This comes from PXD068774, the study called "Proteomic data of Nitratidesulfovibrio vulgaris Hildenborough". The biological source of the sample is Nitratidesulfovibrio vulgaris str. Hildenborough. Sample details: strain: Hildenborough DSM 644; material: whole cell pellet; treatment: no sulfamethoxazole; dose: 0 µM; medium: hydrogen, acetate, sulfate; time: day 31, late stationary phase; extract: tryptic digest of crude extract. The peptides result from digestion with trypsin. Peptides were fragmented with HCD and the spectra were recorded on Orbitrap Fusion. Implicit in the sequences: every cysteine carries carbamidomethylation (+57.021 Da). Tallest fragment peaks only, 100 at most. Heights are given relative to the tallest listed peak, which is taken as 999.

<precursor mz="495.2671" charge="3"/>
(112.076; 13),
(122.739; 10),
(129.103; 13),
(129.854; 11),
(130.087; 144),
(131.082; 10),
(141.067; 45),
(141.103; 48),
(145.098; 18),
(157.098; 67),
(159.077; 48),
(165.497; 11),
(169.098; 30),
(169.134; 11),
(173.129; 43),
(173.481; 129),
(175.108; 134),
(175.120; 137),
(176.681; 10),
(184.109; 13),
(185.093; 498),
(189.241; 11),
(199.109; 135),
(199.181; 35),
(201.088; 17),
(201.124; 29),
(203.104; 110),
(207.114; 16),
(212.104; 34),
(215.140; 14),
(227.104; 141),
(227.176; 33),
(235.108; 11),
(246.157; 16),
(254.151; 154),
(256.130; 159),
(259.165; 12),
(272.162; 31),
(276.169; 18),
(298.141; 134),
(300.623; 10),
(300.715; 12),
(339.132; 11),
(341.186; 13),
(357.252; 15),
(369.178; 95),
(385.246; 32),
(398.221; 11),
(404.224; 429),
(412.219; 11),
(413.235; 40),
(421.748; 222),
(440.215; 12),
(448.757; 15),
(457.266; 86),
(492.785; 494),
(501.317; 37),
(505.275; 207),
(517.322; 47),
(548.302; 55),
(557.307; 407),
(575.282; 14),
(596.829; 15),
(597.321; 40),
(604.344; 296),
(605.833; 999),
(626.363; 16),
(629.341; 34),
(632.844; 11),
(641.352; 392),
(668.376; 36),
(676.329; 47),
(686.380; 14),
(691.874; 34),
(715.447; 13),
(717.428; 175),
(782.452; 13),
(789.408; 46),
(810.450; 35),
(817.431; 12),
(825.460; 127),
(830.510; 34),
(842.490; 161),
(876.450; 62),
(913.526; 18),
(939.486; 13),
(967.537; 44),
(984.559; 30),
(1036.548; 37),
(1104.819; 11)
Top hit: TTAPEAAPVESVRR
How sure: 99%
Modified residues: none
Matched intensity: 71%
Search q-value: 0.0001
Species: Nitratidesulfovibrio vulgaris
Neutral mass: 1482.779 Da
Peaks accounted for: internal AP-CO = 141.103; internal AP = 169.098; a_2 = 175.108; y_1 = 175.120; b_2-H2O = 185.093; internal PE-CO = 199.109; internal EA = 201.088; b_2 = 203.104; internal PE = 227.104; b_3-H2O = 256.130; y_4²⁺ = 259.165; internal APE = 298.141; internal APEA = 369.178; y_11³⁺ = 404.224; y_7-NH3²⁺ = 413.235; y_7²⁺ = 421.748; y_8-NH3²⁺ = 448.757; y_8²⁺ = 457.266; y_9²⁺ = 492.785; y_4 = 517.322; y_10-H2O²⁺ = 548.302; y_10²⁺ = 557.307; y_11-H2O²⁺ = 596.829; y_11-NH3²⁺ = 597.321; y_11²⁺ = 605.833; y_5-NH3 = 629.341; y_12-NH3²⁺ = 632.844; y_12²⁺ = 641.352; internal PVESVR = 668.376; y_13²⁺ = 691.874; y_7-NH3 = 825.460; y_7 = 842.490; y_8 = 913.526; y_9-NH3 = 967.537; y_9 = 984.559